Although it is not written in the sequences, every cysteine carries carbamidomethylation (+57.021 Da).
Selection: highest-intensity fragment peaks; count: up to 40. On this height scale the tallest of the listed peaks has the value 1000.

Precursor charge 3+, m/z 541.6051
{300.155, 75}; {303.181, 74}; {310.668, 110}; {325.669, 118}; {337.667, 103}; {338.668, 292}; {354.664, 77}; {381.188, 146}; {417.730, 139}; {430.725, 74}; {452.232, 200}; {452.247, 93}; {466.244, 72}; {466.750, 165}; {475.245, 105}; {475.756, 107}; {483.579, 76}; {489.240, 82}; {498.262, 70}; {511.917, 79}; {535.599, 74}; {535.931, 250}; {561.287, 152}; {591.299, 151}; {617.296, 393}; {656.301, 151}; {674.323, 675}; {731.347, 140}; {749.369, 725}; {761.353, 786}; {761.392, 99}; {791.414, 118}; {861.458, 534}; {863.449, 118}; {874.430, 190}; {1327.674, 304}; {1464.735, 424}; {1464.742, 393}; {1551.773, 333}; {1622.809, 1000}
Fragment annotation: y2 = 303.181, y5 = 617.296, y6 = 674.323, y6 2+ = 337.667, y7 = 761.353, y7 2+ = 381.188, y8 = 874.430, y12 = 1327.674, y13 = 1464.735, y14 = 1551.773, b4 = 452.232, b6 2+ = 310.668, b7 = 749.369, b9 2+ = 475.245, y6-H2O = 656.301, b7-H2O = 731.347, b9-H2O 2+ = 466.244, p-H2O 3+ = 535.599, p-NH3 3+ = 535.931, p = 1622.809
Suggested sequence: ASHRPAELSGGEQQR
Est. probability: 99%
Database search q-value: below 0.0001 | Observed mass: 1621.793 Da

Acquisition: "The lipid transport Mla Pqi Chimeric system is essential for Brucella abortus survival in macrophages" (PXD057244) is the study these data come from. Organism: Brucella abortus. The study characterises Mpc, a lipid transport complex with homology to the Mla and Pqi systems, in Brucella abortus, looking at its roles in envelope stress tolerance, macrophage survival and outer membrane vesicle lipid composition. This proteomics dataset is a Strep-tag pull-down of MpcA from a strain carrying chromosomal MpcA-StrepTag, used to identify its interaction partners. The protease here was trypsin. The instrument used was timsTOF Pro.